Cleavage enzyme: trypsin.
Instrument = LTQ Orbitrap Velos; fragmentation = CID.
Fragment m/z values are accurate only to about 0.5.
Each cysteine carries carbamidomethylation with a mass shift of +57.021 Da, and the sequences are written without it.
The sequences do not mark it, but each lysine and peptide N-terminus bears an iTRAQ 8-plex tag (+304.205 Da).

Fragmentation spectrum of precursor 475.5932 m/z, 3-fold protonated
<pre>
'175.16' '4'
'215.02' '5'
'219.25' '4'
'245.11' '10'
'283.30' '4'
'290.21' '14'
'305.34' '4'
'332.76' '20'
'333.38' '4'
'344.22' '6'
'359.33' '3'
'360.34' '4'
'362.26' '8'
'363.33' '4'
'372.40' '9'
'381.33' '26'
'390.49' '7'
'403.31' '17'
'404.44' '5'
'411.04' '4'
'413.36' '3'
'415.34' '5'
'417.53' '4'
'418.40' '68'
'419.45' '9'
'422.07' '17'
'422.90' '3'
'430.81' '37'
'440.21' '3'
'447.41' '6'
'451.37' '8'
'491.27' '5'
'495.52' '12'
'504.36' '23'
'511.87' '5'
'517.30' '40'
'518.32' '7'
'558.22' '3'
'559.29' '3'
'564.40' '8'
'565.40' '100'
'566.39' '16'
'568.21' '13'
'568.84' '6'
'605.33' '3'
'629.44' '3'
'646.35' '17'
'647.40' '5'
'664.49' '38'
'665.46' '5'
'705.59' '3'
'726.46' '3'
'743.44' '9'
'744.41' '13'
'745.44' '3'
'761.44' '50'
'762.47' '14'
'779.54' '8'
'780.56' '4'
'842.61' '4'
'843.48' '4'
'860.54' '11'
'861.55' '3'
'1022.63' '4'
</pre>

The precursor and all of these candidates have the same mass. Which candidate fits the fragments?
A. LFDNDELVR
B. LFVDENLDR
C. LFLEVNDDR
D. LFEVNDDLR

Final answer: B, LFVDENLDR. Series b and y, matched ions: 7 for A, 15 for B, 7 for C and 9 for D.

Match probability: 0.99
Matched peaks: 565.40 -> b2 | 418.40 -> b1 | 761.44 -> y6 | 517.30 -> y4 | 664.49 -> b3 | 430.81 -> y7++ | 381.33 -> y6++ or b4-H2O++ | 504.36 -> y8++ | 332.76 -> b3++ | 646.35 -> y5 | 403.31 -> y3 | 566.39 -> b2 13C | 290.21 -> y2 | 762.47 -> y6 13C | 568.21 -> b7++ | 744.41 -> y6-NH3 | 495.52 -> y8-H2O++ | 860.54 -> y7 | 372.40 -> y6-H2O++ | 743.44 -> y6-H2O | 419.45 -> b1 13C | 779.54 -> b4 | 518.32 -> y4 13C | 647.40 -> y5 13C | 665.46 -> b3 13C | 404.44 -> y3 13C | 511.87 -> b6++ | 175.16 -> y1 | 843.48 -> y7-NH3 | 1022.63 -> b6 | 780.56 -> b4 13C | 861.55 -> y7 13C | 745.44 -> y6-NH3 13C